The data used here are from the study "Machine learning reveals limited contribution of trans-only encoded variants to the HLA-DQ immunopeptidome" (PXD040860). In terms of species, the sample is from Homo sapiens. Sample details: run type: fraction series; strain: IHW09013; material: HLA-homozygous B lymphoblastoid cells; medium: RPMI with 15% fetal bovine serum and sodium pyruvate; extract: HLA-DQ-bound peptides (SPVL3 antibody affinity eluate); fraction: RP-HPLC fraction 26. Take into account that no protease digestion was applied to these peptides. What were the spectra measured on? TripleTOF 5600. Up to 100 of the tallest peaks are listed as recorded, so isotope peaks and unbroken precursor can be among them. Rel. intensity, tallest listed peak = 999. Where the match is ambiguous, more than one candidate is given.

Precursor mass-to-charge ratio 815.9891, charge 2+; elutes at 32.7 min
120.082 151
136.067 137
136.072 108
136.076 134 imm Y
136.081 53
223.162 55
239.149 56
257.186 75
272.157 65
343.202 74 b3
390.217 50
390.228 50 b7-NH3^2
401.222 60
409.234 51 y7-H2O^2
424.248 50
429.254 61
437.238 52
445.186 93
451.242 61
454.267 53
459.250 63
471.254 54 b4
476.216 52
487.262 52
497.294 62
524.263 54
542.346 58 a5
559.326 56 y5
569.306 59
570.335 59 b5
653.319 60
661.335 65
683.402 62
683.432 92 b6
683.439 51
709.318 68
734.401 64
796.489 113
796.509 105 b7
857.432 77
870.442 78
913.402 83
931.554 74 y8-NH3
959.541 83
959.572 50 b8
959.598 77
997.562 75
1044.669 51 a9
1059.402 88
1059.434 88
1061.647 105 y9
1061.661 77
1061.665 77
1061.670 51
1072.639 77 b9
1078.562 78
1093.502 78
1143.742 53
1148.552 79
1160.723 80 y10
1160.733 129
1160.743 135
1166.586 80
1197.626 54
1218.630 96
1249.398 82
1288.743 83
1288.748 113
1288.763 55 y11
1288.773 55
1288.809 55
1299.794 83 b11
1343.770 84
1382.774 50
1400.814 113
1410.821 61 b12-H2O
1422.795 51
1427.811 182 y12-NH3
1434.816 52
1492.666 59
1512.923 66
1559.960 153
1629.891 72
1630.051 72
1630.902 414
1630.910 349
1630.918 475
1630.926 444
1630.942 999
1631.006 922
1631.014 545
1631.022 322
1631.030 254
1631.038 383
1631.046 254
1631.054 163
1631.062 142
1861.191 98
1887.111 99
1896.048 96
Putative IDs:
#1 VSRQVLIYLARELA - 0.90
Precursor mass error: +4.3 ppm | Intensity explained: 13% | Cleavages seen: 8 of 13 | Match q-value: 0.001 | Taxon: Homo sapiens | Order taken from the database: V1-R3, A10-R11, E12-A14